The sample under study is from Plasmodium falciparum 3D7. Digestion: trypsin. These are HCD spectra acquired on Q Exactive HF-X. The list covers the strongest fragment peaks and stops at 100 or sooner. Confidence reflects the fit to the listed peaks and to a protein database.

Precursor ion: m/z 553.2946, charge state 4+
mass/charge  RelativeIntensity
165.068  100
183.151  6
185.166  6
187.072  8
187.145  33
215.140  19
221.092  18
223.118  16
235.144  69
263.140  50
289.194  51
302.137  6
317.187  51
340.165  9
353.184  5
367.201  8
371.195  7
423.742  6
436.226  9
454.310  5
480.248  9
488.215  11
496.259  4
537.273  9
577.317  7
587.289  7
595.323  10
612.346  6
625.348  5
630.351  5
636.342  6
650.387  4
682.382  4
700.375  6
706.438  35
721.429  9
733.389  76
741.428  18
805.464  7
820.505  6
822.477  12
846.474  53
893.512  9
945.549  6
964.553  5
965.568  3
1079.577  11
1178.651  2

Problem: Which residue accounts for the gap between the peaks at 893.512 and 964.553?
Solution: The distance between the peaks is 71.041, which fits the residue mass of alanine (A), 71.037.

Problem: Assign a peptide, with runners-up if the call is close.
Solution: TLKGETTTEAVDAATAEKVFK (prob. 99%)

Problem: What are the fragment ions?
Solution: 650.387 -> y5 | 721.429 -> y6 | 822.477 -> y7 | 893.512 -> y8 | 964.553 -> y9 | 1079.577 -> y10 | 1178.651 -> y11 | 625.348 -> y12^2 | 215.140 -> b2 | 630.351 -> b6 | 317.187 -> y5-NH3^2 | 612.346 -> b6-H2O | 187.145 -> a2 | 302.137 -> TEA internal

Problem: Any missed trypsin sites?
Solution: 2 skipped, after K3 and K18.